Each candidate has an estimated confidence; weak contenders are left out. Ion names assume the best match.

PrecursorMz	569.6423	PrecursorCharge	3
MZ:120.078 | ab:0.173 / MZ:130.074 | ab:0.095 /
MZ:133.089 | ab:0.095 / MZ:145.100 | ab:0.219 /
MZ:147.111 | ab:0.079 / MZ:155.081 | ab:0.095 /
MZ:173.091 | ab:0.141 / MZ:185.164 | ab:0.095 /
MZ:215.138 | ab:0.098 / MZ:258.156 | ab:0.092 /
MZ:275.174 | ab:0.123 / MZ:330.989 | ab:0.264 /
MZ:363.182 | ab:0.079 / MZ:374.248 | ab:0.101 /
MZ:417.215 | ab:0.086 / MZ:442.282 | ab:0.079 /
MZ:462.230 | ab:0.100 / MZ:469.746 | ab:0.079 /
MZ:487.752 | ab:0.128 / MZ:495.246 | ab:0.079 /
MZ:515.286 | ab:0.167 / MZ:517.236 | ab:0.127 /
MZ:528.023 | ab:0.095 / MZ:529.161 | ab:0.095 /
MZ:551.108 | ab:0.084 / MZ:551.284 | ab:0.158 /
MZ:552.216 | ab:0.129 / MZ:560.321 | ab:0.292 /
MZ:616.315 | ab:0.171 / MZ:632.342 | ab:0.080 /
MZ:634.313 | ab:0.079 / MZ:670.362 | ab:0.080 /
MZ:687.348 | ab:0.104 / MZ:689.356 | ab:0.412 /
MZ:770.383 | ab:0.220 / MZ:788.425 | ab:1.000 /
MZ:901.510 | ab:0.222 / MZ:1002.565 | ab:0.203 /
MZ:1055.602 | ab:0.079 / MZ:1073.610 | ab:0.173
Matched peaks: y1 +K = 147.111, y2 +Q = 275.174, y4 +WV = 560.321, y5 +E = 689.356, y6 +V = 788.425, y7 +L = 901.510, y8 +T = 1002.565, y9 +A = 1073.610, b2 +TA = 173.091, b7 = 634.313, y9-18 = 1055.602, b2-18 = 155.081, b6-18 = 517.236, b7-18 = 616.315, b8-18 = 687.348, TL internal = 215.138, imm(F) = 120.078
Candidates, best first:
1) TATGFGVATLVEWVQK 99%
Mods: none; Explained intensity: 57%; Bonds covered: 9 of 15; Order not shown by the fragments: T1-A2, T3-V7, W13-V14

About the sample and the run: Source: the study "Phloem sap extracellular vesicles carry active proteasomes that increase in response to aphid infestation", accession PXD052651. Biological source: Cucumis melo var. momordica. Digestion: trypsin. Which instrument? TripleTOF 5600.